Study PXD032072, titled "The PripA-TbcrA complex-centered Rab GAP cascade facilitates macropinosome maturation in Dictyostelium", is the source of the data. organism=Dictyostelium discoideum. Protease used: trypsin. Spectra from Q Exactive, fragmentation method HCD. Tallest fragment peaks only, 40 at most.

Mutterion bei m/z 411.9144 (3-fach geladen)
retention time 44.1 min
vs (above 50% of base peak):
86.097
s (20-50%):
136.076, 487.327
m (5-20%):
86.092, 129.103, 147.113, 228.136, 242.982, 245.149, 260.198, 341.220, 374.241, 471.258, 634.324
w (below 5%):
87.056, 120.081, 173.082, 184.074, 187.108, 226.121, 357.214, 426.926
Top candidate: NKLDYILNLK
Probability: 99%
Alternative assignments: none
Mods: none; Formula: C57H96N14O16; Mass error: +6.9 ppm; Matched intensity: 87%; From protein: Small ribosomal subunit protein uS4 (rps9, P14132); Taxon: Dictyostelium discoideum; Measured neutral mass: 1232.721 Da
Assigned peaks:
immonium L/I	86.10
a1	87.06
y1-H2O	129.10
immonium Y	136.08
y1	147.11
b2-NH3	226.12
int(LN)	228.14
y2	260.20
int(ILN)	341.22
y3-NH3	357.21
y3	374.24
b4	471.26
y4	487.33
b5	634.32